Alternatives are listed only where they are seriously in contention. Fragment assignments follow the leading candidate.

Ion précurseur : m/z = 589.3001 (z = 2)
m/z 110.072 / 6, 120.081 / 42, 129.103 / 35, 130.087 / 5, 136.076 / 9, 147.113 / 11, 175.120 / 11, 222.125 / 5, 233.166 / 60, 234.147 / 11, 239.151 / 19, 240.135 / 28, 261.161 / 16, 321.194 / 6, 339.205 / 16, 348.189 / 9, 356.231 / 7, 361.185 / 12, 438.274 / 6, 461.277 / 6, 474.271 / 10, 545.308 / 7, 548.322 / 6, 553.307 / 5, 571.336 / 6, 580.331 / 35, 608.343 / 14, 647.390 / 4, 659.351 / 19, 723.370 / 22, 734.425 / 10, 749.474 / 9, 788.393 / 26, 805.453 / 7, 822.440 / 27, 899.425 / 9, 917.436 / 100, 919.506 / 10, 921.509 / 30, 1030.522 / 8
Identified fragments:
- y_1, 175.120
- y_3, 361.185
- y_4, 474.271
- y_5, 545.308
- y_6, 659.351
- y_7, 788.393
- y_8, 917.436
- y_9, 1030.522
- b_2, 261.161
- y_8-H2O, 899.425
- a_2, 233.166
- imm. F, 120.081
Hits:
1) FIEENALGER, very high
Monoisotopic mass: 1176.5775 Da
Precursor error: +6.9 ppm
Explained intensity: 47%
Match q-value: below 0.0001
Taxon: Nitratidesulfovibrio vulgaris
Precursor neutral mass: 1176.586 Da
Stretches of unproven order: G8-E9
Looks chimeric with: QKVVDFLNSK (2+), giving y_1 147.113, y_2 234.147, y_3 348.189, b_3 356.231, y_4 461.277, y_5 608.343, y_6 723.370, y_7 822.440, y_8 921.509

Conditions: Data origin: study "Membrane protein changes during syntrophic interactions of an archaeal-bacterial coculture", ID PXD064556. The study covers Nitratidesulfovibrio vulgaris str. Hildenborough and Methanococcus maripaludis S2. Sample details: material: whole cells; medium: CCMA medium, anaerobic, 37 °C; time: stationary phase. Proteins were digested with trypsin. Instrument and fragmentation method: Orbitrap Exploris 480, HCD.